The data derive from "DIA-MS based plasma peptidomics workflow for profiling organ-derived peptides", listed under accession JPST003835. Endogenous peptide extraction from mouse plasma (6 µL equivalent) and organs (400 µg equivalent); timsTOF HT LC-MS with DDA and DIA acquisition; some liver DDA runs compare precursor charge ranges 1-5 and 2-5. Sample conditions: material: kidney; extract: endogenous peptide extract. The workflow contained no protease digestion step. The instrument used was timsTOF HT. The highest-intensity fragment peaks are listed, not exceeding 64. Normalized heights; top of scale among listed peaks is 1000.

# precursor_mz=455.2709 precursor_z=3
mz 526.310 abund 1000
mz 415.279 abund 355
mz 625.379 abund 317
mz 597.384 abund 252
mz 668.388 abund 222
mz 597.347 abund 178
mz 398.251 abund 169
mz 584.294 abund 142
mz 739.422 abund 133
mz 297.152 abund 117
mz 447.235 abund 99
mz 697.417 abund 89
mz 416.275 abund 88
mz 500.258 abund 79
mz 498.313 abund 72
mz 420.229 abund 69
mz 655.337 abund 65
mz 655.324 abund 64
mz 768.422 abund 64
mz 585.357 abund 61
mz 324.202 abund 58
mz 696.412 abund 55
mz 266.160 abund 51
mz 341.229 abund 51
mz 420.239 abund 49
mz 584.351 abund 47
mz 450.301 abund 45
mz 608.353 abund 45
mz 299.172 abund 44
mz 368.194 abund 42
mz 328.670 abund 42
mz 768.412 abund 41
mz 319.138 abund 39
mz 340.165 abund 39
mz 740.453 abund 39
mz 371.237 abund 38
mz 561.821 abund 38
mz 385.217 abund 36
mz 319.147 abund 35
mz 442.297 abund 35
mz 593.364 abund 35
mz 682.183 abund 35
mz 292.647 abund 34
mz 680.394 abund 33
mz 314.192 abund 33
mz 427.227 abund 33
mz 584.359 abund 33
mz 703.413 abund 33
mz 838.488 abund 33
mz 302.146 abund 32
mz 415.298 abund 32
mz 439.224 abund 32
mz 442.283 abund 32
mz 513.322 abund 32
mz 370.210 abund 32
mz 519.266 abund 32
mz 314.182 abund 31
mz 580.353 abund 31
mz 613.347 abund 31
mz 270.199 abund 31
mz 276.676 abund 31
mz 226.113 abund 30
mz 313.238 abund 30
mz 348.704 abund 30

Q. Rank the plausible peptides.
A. RIAGQVAAANKKH (very strong, 99%)

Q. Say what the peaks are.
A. 266.160 is y2-H2O, 299.172 is int. QVA, 313.238 is a3, 314.182 is int. ANK, 324.202 is b3-NH3, 341.229 is b3, 370.210 is y7++, 385.217 is int. AANK, 398.251 is b4, 498.313 is a5, 526.310 is b5, 597.347 is y5, 597.384 is a6, 608.353 is b6-NH3, 625.379 is b6, 668.388 is y6, 696.412 is b7, 739.422 is y7, 838.488 is b9

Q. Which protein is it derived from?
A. Small ribosomal subunit protein eS19 (Rps19, Q9CZX8), residues 133 to 145.

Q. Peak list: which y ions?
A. y5, y6 and y7.

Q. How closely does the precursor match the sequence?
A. That is an error of +4.7 ppm, since the calculated m/z is 455.2687.

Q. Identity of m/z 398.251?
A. What appears at m/z 398.251 is b4, namely the first 4 residues (RIAG), charge 1+.